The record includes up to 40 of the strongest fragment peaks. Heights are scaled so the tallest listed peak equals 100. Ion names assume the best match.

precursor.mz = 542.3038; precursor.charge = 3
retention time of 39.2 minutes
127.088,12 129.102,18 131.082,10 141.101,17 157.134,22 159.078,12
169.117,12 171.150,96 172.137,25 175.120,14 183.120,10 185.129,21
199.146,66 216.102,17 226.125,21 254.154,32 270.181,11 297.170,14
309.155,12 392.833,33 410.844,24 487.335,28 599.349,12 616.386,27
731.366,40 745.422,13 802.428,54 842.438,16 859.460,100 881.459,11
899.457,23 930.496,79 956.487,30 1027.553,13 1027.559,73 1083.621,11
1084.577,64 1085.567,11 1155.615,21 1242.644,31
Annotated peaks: 129.102 -> y1-H2O, 131.082 -> int(SA-CO), 157.134 -> int(AL-CO), 159.078 -> int(SA), 171.150 -> a2, 185.129 -> int(AL), 199.146 -> b2, 270.181 -> b3, 487.335 -> y4, 599.349 -> y5-NH3, 616.386 -> y5, 745.422 -> y6, 842.438 -> y8-NH3, 859.460 -> y8, 930.496 -> y9, 1027.553 -> y10, 1084.577 -> y11, 1155.615 -> y12, 1242.644 -> y13
Top candidate: VVALSAGPAGGEEALRK
Confidence: 0.99
Modified residues: none
Chemical formula: C70H121N21O23
Theoretical neutral mass: 1623.8944 Da
Precursor mass error: -3.0 ppm
Matched intensity: 57%
Order taken from the database: A14-K17

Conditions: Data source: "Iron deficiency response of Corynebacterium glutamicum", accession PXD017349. The sample is from Corynebacterium glutamicum ATCC 13032. Sample conditions: strain: ATCC 13032; genotype: wild type; material: cells; medium: glucose minimal medium; time: late exponential phase; treatment: regular iron; dose: 36 µM iron. Cleaved with trypsin. The measurements were made on TripleTOF 6600.